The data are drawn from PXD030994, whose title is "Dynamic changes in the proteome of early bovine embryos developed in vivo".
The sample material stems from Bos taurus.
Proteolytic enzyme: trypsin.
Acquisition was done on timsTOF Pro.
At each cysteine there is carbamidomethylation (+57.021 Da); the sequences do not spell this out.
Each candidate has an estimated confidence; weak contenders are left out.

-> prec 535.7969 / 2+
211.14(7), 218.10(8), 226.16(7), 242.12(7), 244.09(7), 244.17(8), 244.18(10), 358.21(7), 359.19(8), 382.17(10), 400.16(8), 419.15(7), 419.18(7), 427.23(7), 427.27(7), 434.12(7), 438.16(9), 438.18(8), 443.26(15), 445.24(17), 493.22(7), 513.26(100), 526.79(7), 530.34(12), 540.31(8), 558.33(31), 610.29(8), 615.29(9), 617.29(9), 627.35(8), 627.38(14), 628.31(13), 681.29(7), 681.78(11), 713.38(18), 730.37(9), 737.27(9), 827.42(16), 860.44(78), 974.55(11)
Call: IPFSKTYSK
Probability correct: 0.90
Calculated mass: 1069.5808 Da
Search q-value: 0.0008
Neutral mass: 1069.579 Da
Residues the ladder does not order: I1-P2, K5-K9
Ions assigned:
860.44  y7
713.38  y6
445.24  b4
526.79  precursor-H2O++
211.14  b2
358.21  b3
427.23  b4-H2O